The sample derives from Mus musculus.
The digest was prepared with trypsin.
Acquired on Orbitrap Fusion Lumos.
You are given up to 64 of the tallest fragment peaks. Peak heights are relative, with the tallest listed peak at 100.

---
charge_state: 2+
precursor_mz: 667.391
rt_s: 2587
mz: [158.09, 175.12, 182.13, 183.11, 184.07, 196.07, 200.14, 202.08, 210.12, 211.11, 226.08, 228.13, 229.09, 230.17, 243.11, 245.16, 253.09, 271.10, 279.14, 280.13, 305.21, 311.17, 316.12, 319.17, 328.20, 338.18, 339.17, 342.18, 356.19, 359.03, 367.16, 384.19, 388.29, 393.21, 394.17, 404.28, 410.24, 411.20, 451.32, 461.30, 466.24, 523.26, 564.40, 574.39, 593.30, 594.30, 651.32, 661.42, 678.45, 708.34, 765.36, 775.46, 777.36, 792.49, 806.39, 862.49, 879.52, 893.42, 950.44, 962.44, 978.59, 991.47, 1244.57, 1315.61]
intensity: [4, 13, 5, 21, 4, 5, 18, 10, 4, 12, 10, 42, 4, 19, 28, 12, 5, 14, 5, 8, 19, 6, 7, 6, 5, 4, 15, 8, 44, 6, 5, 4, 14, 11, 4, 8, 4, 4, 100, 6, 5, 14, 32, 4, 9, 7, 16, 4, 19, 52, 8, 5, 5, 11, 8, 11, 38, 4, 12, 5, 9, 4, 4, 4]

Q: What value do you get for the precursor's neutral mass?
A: 1332.767 Da [(m/z − 1.00728) × 2].

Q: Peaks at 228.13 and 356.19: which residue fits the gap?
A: The observed gap, 128.06, agrees with the residue mass of glutamine (Q), 128.06.

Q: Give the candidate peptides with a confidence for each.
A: LNQVSNNIK[TMTpro]
Reliability: near certain

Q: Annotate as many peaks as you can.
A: 451.32 y1 +K[TMTpro] | 564.40 y2 +I | 678.45 y3 +N | 792.49 y4 +N | 879.52 y5 +S | 978.59 y6 +V | 228.13 b2 +LN | 356.19 b3 +Q | 661.42 y3-NH3 | 775.46 y4-NH3 | 862.49 y5-NH3 | 210.12 b2-H2O | 211.11 b2-NH3 | 338.18 b3-H2O | 339.17 b3-NH3 | 200.14 a2 | 328.20 a3 | 184.07 internal SN-H2O | 202.08 internal SN | 229.09 internal NN | 243.11 internal NQ | 316.12 internal SNN | 342.18 internal NQV | 305.21 cleaved tag

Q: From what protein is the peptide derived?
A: Very-long-chain 3-oxoacyl-CoA reductase (Hsd17b12, O70503), residues 87 to 95.

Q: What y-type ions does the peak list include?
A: y1, y2, y3, y4, y5 and y6.